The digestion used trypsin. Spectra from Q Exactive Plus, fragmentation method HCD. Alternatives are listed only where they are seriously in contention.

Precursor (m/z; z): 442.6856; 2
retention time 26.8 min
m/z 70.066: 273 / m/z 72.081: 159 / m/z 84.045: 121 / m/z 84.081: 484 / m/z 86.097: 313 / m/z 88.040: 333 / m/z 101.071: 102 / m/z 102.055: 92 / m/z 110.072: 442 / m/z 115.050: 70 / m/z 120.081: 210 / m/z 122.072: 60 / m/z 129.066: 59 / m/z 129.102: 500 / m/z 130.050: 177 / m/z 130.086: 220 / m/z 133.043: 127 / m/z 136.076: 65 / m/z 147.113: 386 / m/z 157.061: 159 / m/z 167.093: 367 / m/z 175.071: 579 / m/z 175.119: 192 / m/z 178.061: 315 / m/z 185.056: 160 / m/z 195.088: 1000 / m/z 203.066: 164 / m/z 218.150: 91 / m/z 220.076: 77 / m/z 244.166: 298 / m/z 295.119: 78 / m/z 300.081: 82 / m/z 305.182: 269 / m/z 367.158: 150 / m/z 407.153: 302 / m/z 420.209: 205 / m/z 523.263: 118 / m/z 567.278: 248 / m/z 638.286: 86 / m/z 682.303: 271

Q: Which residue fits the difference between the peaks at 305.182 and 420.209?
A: They sit 115.027 apart, and that matches asparagine (N) with deamidation (residue mass 115.027).

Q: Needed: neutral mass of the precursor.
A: A neutral mass of 883.357 Da follows from (m/z − 1.00728) × 2.

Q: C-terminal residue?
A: Lysine [K].

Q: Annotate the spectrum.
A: y1 = 147.113 | y3 = 305.182 | y4 = 420.209 | y5 = 567.278 | y6 = 682.303 | b2 = 203.066 | y1-H2O = 129.102 | y1-NH3 = 130.086 | b2-H2O = 185.056 | b3-H2O = 300.081 | a1 = 88.040 | a2 = 175.071 | immonium K-NH3 = 84.081 | immonium F = 120.081

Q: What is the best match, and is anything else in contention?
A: DSDFN(deam)GTK
Chance of being right: 99%

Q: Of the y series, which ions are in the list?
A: y1, y3, y4, y5 and y6.

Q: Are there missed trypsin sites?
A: There are none.

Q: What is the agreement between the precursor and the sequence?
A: Theoretical m/z 442.6852; mass error +0.8 ppm.

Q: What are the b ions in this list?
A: b2.